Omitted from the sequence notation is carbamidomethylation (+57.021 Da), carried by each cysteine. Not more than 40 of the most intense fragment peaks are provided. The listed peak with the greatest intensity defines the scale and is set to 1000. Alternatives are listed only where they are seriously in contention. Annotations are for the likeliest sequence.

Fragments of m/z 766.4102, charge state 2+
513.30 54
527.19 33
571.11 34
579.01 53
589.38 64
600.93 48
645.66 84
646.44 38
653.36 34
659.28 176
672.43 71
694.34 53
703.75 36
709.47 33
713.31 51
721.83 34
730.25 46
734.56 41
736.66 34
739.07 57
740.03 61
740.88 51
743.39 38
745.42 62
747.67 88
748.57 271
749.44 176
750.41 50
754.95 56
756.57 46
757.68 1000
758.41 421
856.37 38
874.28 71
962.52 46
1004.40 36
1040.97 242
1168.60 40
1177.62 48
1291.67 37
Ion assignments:
589.38  y10++
645.66  y11++
757.68  prec-H2O++
962.52  y8
1168.60  b10-NH3
1177.62  y10
Top hit: QILSQDTHYVSIK, probability 90%
Molecular formula: C68H110N18O22
Theoretical neutral mass: 1530.8042 Da
Precursor error: +1.1 ppm
Matched intensity: 32%
Neutral mass: 1530.806 Da

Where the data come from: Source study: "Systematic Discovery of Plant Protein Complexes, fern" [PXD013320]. Sample species: Ceratopteris richardii. Native protein complexes of fern (Ceratopteris richardii) frond extract were separated by size exclusion chromatography to profile co-fractionating proteins. Runs are consecutive fractions of a single separation, with no treatment comparison. Experimental condition: run type: fraction series; material: frond extract; extract: native extract, size exclusion chromatography. Enzyme used for proteolysis: trypsin. The spectra were recorded on Orbitrap Fusion. Fragment m/z values are accurate only to about 0.5.